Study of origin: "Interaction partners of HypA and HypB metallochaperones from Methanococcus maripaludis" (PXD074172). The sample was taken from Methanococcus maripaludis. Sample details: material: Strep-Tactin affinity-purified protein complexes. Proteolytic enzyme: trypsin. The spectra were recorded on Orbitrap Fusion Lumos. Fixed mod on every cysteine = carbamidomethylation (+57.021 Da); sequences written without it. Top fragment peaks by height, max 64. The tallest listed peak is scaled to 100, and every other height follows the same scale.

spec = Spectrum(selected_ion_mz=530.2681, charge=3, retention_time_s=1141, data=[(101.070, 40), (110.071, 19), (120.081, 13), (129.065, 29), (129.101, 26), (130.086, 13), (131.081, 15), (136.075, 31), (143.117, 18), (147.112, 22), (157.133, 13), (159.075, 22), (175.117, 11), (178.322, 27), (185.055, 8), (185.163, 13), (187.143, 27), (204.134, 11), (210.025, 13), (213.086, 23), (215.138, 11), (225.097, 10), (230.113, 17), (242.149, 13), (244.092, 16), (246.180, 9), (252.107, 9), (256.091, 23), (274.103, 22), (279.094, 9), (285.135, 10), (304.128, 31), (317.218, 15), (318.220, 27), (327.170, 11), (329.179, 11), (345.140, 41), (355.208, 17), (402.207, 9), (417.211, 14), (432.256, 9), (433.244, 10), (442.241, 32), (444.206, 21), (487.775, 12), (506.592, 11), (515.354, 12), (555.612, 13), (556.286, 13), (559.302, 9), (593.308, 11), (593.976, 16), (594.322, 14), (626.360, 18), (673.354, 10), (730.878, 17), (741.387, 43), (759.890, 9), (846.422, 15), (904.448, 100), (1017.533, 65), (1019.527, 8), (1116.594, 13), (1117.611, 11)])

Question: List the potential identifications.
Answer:
  GADSAAVIYDAISHAK | 99%

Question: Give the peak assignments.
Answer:
904.45,y8
1017.53,y9
741.39,y7
345.14,internal-ADSA
101.07,a2
442.24,y4
136.08,Y immonium
129.07,b2
129.10,y1-H2O
256.09,internal-ADS-H2O
147.11,y1
274.10,internal-ADS
159.08,internal-SA
110.07,H immonium
626.36,y6
230.11,internal-SAA
355.21,y3
730.88,y14^2
244.09,b3
131.08,internal-SA-CO
594.32,y11^2
1116.59,y10
130.09,y1-NH3
242.15,internal-AAV
329.18,internal-SAAV
225.10,internal-SH
673.35,y13^2
279.09,internal-YD

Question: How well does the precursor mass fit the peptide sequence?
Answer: Compared with the calculated m/z (530.2704), the error amounts to -4.3 ppm.

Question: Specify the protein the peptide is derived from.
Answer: Signal recognition particle receptor FtsY (ftsY, A0A8T4H3E9), residues 240 to 255.